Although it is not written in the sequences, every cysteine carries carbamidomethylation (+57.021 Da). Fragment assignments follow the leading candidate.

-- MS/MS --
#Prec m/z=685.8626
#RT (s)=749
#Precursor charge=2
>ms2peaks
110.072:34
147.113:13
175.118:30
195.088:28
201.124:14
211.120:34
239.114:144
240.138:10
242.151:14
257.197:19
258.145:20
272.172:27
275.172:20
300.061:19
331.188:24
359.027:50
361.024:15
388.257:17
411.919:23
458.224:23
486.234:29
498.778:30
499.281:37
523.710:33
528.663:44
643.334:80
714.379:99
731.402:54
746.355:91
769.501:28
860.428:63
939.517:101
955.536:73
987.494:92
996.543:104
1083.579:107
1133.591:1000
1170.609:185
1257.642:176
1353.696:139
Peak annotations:
175.118	y1
272.172	y2
643.334	y5
714.379	y6
939.517	y8
996.543	y9
498.778	y9^2
1083.579	y10
1170.609	y11
1257.642	y12
201.124	b2
458.224	internal-KAEE
Ranking:
#1 LSSSGPKAEELPR 90%
Modifications: none
Formula: C58H99N17O21
Calculated mass: 1369.7201 Da
Bond coverage: 9 of 12
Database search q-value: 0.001
Observed mass: 1369.711 Da
Order not shown by the fragments: P6-K7, E9-L11

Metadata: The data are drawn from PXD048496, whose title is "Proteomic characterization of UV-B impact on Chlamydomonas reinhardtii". The sample comes from Chlamydomonas reinhardtii. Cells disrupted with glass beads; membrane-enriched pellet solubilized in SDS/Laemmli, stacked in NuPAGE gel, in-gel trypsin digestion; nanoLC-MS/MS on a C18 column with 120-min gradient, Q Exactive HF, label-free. Sample details: material: cells, membrane-enriched pellet; treatment: control (UV-B blocked); time: 16 h; medium: High Salt Medium. Digested with trypsin. These spectra were measured on Q Exactive HF.